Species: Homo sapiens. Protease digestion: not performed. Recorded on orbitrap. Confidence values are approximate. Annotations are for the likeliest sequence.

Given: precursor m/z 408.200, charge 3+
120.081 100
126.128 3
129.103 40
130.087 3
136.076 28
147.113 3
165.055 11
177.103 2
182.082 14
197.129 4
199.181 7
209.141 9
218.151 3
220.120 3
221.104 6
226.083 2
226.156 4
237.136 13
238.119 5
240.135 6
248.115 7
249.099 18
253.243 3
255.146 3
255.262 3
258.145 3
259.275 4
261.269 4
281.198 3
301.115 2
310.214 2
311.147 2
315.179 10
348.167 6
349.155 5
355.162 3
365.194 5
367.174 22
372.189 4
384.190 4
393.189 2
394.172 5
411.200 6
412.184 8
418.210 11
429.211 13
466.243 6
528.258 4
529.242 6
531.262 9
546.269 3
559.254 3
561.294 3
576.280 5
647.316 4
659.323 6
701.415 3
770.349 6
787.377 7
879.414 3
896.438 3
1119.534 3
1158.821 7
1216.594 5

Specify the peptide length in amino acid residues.
The peptide has 10 residues.

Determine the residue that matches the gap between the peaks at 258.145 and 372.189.
The interval measures 114.044 and matches asparagine (N), residue mass 114.043.

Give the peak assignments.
[(182.082, "y1"), (418.210, "y3"), (546.269, "y4"), (647.316, "y5"), (258.145, "b2"), (372.189, "b3"), (429.211, "b4"), (576.280, "b5"), (528.258, "y4-H2O"), (529.242, "y4-NH3"), (240.135, "b2-H2O"), (355.162, "b3-NH3"), (411.200, "b4-H2O"), (412.184, "b4-NH3"), (559.254, "b5-NH3"), (659.323, "b6-H2O"), (787.377, "b7-H2O"), (209.141, "internal HV-CO"), (237.136, "internal HV"), (301.115, "internal ENG"), (365.194, "internal QHV"), (367.174, "internal TQH"), (466.243, "internal TQHV"), (120.081, "F immonium"), (136.076, "Y immonium")]

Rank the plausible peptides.
KENGFTQHVY (confidence 0.99)